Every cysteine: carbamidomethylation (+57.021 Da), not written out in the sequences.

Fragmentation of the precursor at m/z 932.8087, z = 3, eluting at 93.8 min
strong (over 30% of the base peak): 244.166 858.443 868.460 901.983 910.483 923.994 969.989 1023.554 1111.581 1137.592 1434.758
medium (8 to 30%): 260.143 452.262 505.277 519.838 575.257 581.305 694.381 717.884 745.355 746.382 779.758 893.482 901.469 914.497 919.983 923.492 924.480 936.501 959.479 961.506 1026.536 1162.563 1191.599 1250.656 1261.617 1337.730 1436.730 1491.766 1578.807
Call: MKDAEGLLTTGTSGPSINSELLEHAPK (near certain, 99%)
Mods: none
Elemental formula: C119H198N32O43S
Theoretical neutral mass: 2795.4011 Da
Error: +1.1 ppm
Share of listed intensity explained: 55%
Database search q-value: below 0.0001
Protein: 2-hydroxyacid dehydrogenase (BATR1942_15240, A0ABN3ZEP6)
Residues: 42-68
Order not fixed by the main ion series: M1-K2, D3-E5, G6-L7, T10-T12, E20-L21, H24-A25, P26-K27
Peak identities:
| m/z | ion |
|---|---|
| 244.166 | y2 |
| 260.143 | b2 |
| 452.262 | y4 |
| 575.257 | b5 |
| 581.305 | y5 |
| 694.381 | y6 |
| 717.884 | y13^2 |
| 745.355 | b7 |
| 746.382 | y14^2 |
| 858.443 | b8 |
| 936.501 | y8 |
| 959.479 | b9 |
| 969.989 | y19^2 |
| 1023.554 | y9 |
| 1026.536 | y20^2 |
| 1111.581 | y22^2 |
| 1137.592 | y10 |
| 1250.656 | y11 |
| 1337.730 | y12 |
| 1434.758 | y13 |
| 1491.766 | y14 |
| 1578.807 | y15 |

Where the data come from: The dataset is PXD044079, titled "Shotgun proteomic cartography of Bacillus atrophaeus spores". This one is from Bacillus atrophaeus ATCC 9372. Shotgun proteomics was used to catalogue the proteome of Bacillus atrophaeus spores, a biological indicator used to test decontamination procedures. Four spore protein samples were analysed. Conditions of this sample: strain: ATCC 9372; material: spores; extract: SDS-PAGE single band, trypsin digest. Proteins were proteolysed with trypsin. These spectra were measured on Q Exactive HF.